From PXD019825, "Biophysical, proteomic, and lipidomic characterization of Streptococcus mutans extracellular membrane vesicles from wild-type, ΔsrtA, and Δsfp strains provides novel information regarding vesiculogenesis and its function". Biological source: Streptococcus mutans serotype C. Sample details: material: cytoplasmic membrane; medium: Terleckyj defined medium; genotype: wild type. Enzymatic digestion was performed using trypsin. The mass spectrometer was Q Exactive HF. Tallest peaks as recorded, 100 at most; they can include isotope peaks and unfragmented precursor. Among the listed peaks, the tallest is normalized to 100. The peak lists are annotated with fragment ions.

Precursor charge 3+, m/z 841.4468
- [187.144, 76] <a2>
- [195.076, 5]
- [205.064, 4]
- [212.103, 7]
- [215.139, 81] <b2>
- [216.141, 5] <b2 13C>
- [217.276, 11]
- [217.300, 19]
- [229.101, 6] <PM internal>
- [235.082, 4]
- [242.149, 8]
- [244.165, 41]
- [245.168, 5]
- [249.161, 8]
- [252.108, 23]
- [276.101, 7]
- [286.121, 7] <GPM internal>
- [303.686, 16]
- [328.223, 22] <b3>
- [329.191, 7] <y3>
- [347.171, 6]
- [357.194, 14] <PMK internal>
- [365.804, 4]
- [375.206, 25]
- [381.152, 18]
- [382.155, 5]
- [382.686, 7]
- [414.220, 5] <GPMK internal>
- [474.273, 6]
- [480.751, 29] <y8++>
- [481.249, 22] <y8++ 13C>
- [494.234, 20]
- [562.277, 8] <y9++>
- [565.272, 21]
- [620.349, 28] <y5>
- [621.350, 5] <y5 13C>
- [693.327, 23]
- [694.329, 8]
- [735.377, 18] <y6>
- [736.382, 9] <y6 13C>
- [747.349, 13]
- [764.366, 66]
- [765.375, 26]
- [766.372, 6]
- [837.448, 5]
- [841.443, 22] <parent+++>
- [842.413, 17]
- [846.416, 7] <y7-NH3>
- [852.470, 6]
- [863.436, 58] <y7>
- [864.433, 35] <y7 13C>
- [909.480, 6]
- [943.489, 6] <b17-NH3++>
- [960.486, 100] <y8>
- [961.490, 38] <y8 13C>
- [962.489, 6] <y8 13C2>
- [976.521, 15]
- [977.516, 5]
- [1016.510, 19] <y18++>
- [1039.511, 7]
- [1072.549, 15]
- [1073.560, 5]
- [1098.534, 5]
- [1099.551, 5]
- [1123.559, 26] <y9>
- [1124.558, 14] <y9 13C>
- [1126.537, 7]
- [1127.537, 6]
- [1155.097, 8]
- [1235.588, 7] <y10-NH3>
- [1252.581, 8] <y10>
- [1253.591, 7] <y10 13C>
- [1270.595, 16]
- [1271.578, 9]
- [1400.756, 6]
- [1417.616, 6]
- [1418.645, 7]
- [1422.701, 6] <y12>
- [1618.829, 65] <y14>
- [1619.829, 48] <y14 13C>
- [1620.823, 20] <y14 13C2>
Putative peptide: TLLYGPMKPVGLEYPQDYKGPR
Confidence: fairly confident, 90%
Other possibilities: none
Bonds covered: 12 of 21
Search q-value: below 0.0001
Neutral mass: 2521.319 Da
Likely co-fragmented peptide: NHELAQAVIQM(+15.99)GSSSDYTVVMPK/3 at m/z 841.07, with y2 244.165, b2 252.108, y3 375.206, b3 381.152, y4 474.273, b4 494.234, b5 565.272, b6 693.327, b7 764.366, y7 837.448, b9 976.521, y9 1039.511, y10 1126.537, y12 1270.595